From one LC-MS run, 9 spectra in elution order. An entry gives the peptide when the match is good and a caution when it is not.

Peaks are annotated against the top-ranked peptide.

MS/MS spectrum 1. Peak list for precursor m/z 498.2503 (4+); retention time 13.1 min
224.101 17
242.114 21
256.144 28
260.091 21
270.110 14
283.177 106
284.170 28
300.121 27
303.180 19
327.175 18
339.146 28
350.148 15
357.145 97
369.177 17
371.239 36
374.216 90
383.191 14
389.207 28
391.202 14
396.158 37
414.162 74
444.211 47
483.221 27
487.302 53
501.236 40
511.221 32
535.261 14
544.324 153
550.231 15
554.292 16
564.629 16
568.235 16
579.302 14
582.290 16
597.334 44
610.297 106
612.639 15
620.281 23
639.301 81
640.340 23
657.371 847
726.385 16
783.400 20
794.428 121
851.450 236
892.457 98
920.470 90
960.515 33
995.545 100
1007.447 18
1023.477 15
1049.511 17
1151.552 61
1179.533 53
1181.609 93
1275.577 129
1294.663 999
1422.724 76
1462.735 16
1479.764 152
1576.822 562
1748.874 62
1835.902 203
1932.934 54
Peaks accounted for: none
First choice: no confident match

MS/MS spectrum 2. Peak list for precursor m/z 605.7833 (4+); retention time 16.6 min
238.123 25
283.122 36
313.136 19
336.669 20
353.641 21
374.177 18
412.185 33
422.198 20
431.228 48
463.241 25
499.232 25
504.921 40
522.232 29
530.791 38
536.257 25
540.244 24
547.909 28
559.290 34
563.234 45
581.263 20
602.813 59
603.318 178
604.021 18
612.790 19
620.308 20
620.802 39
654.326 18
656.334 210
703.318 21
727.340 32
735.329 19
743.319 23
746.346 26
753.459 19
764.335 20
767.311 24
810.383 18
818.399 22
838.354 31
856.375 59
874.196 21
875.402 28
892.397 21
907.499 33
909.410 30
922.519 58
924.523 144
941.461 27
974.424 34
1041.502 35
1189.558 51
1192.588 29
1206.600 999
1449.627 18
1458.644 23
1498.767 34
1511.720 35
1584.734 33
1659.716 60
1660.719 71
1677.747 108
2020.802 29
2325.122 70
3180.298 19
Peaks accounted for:
431.23  y4
559.29  y6 +GA
336.67  y7^2 +P[Oxidation]
1511.72  y16
412.19  b5
540.24  b6 +Q
909.41  b11
810.38  b19^2
522.23  b6-H2O
764.34  b9-NH3
First choice: GP[Oxidation]SGPQGPSGAP[Oxidation]GPKGNSGEP[Oxidation]GAP[Oxidation]GNK [unlikely]; alternatively GPSGP[Oxidation]QGPSGAP[Oxidation]GPKGNSGEP[Oxidation]GAP[Oxidation]GNK [unlikely]
Same sequence; the site is what is uncertain.

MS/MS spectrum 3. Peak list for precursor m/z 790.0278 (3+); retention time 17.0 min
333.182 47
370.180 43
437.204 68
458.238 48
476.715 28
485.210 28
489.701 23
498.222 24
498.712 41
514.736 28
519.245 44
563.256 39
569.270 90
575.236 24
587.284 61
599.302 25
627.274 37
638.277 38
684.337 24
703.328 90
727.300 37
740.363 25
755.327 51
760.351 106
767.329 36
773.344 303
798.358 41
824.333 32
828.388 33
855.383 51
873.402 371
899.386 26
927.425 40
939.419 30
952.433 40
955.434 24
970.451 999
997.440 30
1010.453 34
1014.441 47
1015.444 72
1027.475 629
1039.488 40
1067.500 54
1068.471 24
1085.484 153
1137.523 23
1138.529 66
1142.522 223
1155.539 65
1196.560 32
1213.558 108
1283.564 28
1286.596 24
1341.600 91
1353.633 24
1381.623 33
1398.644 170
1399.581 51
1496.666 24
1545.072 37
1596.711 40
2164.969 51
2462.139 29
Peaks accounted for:
333.18  y3 +EGK
519.25  y5 +GE
703.33  y7 +PS
760.35  y8 +G
873.40  y9 +P[Oxidation]
437.20  y9^2
970.45  y10 +P
1027.48  y11 +G
1155.54  y12 +Q
1283.56  y14 +GA
798.36  y18^2
955.43  y21^2 +KGE
587.28  b6
773.34  b8 +GE
927.43  b10 +PG
1014.44  b11 +S
1085.48  b12 +A
1142.52  b13 +G
1213.56  b14 +A
1341.60  b15 +Q
1398.64  b16 +G
2164.97  b24
855.38  y9-H2O
952.43  y10-H2O
476.72  y10-H2O^2
1010.45  y11-NH3
1137.52  y12-H2O
1138.53  y12-NH3
569.27  b6-H2O
627.27  b7-NH3
755.33  b8-H2O
997.44  b11-NH3
1067.50  b12-H2O
1068.47  b12-NH3
563.26  b13-NH3^2
1381.62  b16-NH3
First choice: GETGNKGEPGSAGAQGPP[Oxidation]GPSGEEGK [probable]
Chemical formula: C95H150N30O41

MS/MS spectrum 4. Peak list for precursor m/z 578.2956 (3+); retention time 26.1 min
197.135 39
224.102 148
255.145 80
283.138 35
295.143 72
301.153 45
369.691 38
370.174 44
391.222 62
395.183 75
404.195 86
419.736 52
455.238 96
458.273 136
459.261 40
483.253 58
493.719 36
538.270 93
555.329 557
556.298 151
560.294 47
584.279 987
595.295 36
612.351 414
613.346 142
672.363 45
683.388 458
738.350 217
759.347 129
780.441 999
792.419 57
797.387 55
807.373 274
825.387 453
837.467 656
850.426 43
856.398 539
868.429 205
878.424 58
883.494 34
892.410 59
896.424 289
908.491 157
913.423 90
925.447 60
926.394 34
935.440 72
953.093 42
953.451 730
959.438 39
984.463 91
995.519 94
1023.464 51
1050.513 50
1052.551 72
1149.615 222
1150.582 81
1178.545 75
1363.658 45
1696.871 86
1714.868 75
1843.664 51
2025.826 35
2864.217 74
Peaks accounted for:
458.27  y4
555.33  y5 +P
612.35  y6 +G
683.39  y7 +A
780.44  y8 +P
837.47  y9 +G
908.49  y10 +A
995.52  y11 +S
1052.55  y12 +G
1149.62  y13 +P
455.24  b5
584.28  b6 +E
738.35  b8 +PG
825.39  b9 +S
896.42  b10 +A
953.45  b11 +G
1050.51  b12 +P
1178.55  b14 +AG
807.37  b9-H2O
404.20  b9-H2O^2
878.42  b10-H2O
935.44  b11-H2O
797.39  a9
868.43  a10
925.45  a11
370.17  PGSAG internal
First choice: RGSPGEPGSAGPAGPP[Oxidation]GLR [likely]

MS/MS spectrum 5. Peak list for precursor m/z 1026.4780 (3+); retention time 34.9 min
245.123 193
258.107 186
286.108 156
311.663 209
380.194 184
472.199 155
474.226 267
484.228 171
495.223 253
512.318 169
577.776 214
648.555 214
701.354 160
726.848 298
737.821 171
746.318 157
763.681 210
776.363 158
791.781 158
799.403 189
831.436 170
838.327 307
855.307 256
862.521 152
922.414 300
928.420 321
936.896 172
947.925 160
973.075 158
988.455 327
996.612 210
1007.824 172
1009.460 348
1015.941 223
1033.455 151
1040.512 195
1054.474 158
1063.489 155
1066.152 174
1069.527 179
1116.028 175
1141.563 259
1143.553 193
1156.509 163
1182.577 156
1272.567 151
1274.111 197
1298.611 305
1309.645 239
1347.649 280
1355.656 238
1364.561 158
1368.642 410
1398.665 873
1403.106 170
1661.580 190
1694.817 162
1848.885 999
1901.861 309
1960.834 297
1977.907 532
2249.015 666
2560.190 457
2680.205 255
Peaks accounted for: none
First choice: not identified

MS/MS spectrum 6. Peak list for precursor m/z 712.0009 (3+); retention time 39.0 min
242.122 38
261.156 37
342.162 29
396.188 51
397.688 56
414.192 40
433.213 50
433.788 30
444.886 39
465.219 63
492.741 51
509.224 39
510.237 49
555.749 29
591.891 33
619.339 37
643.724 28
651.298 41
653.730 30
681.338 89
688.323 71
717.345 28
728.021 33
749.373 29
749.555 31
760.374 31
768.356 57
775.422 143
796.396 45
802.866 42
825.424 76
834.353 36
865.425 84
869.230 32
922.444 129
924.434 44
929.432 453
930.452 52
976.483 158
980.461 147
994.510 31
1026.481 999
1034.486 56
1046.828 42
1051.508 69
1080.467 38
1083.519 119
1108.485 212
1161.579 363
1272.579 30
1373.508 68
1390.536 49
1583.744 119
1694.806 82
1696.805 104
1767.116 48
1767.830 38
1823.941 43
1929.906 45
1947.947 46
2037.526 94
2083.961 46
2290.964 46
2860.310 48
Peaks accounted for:
688.32  y7
929.43  y10 +P[Oxidation]GA
465.22  y10^2
1026.48  y11 +P
1083.52  y12 +G
651.30  y14^2 +FA
1583.74  y18
1696.81  y19 +P[Oxidation]
1947.95  y22 +PGP
980.46  b11
1108.49  b13 +AG
1929.91  y22-H2O
396.19  P[Oxidation]GPAG internal
First choice: GEPGPP[Oxidation]GPAGFAGPP[Oxidation]GADGQP[Oxidation]GAK [unlikely]; alternatively GEP[Oxidation]GPPGPAGFAGPP[Oxidation]GADGQP[Oxidation]GAK [unlikely]
Same sequence; the site is what is uncertain.

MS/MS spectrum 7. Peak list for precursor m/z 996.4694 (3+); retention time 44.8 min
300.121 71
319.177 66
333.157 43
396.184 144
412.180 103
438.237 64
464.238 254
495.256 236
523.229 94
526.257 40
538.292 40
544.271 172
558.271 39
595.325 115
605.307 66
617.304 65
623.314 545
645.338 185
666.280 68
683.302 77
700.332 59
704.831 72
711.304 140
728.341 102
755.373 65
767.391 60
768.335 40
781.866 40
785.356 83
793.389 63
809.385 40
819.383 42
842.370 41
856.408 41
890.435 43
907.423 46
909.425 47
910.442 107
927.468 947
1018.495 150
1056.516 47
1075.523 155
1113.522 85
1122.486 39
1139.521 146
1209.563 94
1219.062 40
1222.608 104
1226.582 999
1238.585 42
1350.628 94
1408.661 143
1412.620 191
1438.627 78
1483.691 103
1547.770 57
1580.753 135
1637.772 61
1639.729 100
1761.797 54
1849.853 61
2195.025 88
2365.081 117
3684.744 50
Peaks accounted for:
319.18  y3 +GSR
645.34  y7
927.47  y10 +PGQ
464.24  y10^2
1056.52  y11 +E
1113.52  y12 +G
1226.58  y13 +P[Oxidation]
1412.62  y15 +GE
1483.69  y16 +A
1580.75  y17 +P
1637.77  y18 +G
819.38  y18^2
2195.03  y23
2365.08  y25 +P[Oxidation]G
396.18  b5
495.26  b6 +V
623.31  b8 +GA
793.39  b10 +P[Oxidation]G
890.44  b11 +P
1018.50  b12 +Q
1075.52  b13 +G
1222.61  b14 +F
1350.63  b15 +Q
1761.80  b20
755.37  y8-H2O
910.44  y10-NH3
1209.56  y13-NH3
781.87  y17-H2O^2
1408.66  y31-NH3^2
605.31  b8-H2O
595.33  a8
300.12  GEP[Oxidation] internal
333.16  QGF internal
438.24  PP[Oxidation]GAV internal
558.27  PQGFQ internal
First choice: GPP[Oxidation]GAVGAP[Oxidation]GPQGFQGPAGEP[Oxidation]GEPGQTGPAGSR [likely]

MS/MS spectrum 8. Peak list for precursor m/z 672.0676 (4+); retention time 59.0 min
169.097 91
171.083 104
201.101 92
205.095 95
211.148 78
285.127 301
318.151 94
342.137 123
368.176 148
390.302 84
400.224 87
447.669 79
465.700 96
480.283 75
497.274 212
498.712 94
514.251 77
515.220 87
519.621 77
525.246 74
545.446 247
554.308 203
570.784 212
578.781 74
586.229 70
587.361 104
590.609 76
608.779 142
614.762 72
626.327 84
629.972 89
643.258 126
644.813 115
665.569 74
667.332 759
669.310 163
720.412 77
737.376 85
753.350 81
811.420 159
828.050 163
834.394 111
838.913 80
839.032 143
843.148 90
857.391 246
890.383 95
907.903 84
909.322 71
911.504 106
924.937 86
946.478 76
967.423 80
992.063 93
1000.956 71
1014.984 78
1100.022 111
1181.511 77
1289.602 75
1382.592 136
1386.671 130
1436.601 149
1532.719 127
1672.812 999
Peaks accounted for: none
First choice: no peptide assigned

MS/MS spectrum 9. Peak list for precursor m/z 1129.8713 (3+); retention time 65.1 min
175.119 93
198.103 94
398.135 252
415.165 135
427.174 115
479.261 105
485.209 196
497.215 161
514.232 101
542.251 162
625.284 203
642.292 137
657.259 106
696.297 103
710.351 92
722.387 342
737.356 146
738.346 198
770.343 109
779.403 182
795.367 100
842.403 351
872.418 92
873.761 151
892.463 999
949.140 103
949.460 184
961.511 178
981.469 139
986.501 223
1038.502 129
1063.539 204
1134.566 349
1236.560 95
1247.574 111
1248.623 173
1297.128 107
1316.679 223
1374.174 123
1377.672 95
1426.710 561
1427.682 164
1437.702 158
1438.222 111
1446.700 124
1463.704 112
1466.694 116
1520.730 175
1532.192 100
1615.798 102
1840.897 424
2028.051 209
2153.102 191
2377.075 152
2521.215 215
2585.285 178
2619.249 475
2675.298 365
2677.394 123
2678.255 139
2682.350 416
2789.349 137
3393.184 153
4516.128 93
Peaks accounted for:
175.12  y1 +R
986.50  y10
1426.71  y16
872.42  y19^2 +P[Oxidation]GF
1840.90  y20 +P
949.46  y21^2 +G
2521.22  y28
2675.30  y30 +GP
1437.70  y33^2 +GAA
415.17  b5
514.23  b6 +V
642.29  b8 +GA
770.34  b10 +AG
398.14  b5-NH3
696.30  b9-NH3
First choice: GNDGAVGAAGPP[Oxidation]GPTGPTGPP[Oxidation]GFP[Oxidation]GAAGAKGEAGP[Oxidation]QGAR [unlikely]

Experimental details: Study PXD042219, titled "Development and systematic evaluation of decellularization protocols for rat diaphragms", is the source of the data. Derived from Rattus norvegicus. Proteolysis: trypsin. Instrument: impact II.